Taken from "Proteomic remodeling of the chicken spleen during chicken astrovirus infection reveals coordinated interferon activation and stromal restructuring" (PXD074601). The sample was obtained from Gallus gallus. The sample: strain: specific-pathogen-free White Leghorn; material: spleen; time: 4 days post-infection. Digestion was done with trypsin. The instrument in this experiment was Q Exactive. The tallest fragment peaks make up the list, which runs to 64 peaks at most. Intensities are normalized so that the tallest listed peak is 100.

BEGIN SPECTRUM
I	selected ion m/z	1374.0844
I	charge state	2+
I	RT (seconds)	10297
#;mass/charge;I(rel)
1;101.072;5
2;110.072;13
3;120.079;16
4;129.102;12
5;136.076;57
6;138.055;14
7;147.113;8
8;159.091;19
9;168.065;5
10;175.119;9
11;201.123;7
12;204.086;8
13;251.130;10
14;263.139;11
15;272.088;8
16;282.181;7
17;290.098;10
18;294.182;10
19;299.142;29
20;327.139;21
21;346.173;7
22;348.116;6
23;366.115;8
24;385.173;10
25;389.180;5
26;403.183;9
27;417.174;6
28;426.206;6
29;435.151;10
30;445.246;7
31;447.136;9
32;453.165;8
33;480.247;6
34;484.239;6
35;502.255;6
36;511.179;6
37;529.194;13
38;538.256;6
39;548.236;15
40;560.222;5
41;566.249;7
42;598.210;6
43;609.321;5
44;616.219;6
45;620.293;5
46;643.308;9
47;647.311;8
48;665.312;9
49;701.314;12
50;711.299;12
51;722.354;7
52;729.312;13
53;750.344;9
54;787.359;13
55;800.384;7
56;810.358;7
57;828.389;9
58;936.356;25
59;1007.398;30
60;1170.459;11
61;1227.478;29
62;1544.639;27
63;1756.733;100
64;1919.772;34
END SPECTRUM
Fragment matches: y1 +K at 147.11, y2 +F at 294.18, y4 +DA at 480.25, y5 +Y at 643.31, y7 +GS at 787.36, y8 +C[+45.9877] at 936.36, y9 +A at 1007.40, y10 +Y at 1170.46, y11 +G at 1227.48, y14 +GFL at 1544.64, y16 +PD at 1756.73, y17 +Y at 1919.77, b2 +YY at 327.14, b4 +SD at 529.19, b5 +S at 616.22, b6 +I at 729.31, b7 +V at 828.39, y1-18 at 129.10, b4-18 at 511.18, b5-18 at 598.21, b6-18 at 711.30, b7-18 at 810.36, a2 at 299.14, a6 at 701.31, a7 at 800.38, int SI at 201.12, int VY at 263.14, int SDS-18 at 272.09, int SDS at 290.10, int SDSI at 403.18, int PDGF at 417.17, int YSDS at 453.17, immonium F at 120.08, immonium Y at 136.08
Putative peptide: YYSDSIVYPDGFLGYAC[+45.9877]GSYDAFK - 0.99
Elemental formula: C128H171N25O39S2
Theoretical neutral mass: 2746.1607 Da
Share of listed intensity explained: 71%
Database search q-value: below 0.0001